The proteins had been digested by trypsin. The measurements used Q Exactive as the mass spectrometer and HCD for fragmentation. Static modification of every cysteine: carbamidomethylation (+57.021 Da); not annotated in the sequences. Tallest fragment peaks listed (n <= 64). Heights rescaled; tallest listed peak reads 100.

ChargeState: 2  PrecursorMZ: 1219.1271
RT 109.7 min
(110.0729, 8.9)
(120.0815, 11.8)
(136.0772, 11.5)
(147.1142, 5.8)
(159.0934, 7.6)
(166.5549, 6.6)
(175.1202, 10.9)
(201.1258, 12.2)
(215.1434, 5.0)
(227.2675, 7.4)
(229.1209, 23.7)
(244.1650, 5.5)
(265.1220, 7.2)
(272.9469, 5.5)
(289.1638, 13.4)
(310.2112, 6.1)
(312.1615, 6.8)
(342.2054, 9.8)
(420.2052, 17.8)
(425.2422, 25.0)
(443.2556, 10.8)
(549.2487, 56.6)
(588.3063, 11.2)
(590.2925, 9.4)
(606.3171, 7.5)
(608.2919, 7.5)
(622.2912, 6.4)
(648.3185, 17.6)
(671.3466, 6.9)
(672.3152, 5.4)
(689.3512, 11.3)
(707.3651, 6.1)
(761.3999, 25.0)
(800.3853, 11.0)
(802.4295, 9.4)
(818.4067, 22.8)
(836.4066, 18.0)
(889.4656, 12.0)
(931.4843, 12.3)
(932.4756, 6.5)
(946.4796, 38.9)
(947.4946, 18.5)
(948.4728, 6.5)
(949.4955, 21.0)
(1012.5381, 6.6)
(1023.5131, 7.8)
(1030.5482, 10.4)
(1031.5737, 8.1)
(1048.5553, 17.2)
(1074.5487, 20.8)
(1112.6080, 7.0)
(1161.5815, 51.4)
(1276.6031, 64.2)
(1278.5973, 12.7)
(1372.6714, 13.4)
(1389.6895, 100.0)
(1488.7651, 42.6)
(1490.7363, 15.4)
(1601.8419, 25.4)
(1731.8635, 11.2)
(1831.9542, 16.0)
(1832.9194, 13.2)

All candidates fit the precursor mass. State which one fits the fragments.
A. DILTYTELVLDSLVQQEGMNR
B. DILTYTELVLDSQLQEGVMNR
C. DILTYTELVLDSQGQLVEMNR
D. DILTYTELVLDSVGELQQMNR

Chosen: C (DILTYTELVLDSQGQLVEMNR).

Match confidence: 99%
Matched peaks:
136.0772,Y immonium
175.1202,y1
201.1258,a2
229.1209,b2
265.1220,internal-TY
289.1638,y2
342.2054,b3
420.2052,y3
425.2422,b4-H2O
443.2556,b4
549.2487,y4
588.3063,b5-H2O
606.3171,b5
648.3185,y5
689.3512,b6-H2O
707.3651,b6
761.3999,y6
818.4067,b7-H2O
836.4066,b7
889.4656,y7
931.4843,b8-H2O
946.4796,y8
949.4955,b8
1030.5482,b9-H2O
1048.5553,b9
1074.5487,y9
1161.5815,y10
1276.6031,y11
1372.6714,y12-NH3
1389.6895,y12
1488.7651,y13
1601.8419,y14
1831.9542,y16